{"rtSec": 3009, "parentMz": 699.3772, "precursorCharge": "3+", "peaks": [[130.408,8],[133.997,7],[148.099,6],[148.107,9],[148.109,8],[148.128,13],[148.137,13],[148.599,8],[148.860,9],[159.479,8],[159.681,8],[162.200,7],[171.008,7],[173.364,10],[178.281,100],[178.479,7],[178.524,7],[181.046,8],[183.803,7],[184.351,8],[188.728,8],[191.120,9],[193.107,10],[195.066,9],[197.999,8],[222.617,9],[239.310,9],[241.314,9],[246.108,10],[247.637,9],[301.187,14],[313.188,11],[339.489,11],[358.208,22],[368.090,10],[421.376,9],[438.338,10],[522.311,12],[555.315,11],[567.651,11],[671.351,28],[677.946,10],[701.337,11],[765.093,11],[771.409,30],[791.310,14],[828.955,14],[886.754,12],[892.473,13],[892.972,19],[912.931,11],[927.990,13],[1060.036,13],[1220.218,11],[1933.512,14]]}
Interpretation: AGLAEISLPARQPGSSIM[Oxidation]PGK (confidence 90%)
Mods: oxidation on M18
Theoretical neutral mass: 2095.1096 Da
Error: +0.1 ppm
Intensity explained: 20%
Bonds covered: 5 of 20
Species: Bacillus subtilis
Residues the ladder does not order: A1-L3, E5-I6, S7-L8, P9-M18, P19-K21
Assignments: y3 at 301.19; b4 at 313.19; b6 at 555.32; y13++ at 671.35; y15++ at 771.41; y17++ at 892.47; y17++ M+1 at 892.97; y18++ at 927.99

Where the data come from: Sample organism: Bacillus subtilis subsp. subtilis str. 168. In-cell crosslinking mass spectrometry with the cleavable crosslinker DSSO was used to map protein-protein interactions in Bacillus subtilis. For this dataset the soluble proteome of crosslinked cells was separated by protein size exclusion chromatography into pools, each digested, with crosslinked peptides enriched and fractionated by cation exchange and peptide size exclusion chromatography before LC-MS; results were used to validate AlphaFold-Multimer models. Experimental condition: strain: 168; material: cells, soluble proteome; treatment: in-cell crosslinking with DSSO; extract: crosslinked peptides enriched by cation exchange and size exclusion chromatography. Digestion of the proteins employed trypsin. Instrument: Orbitrap Fusion Lumos.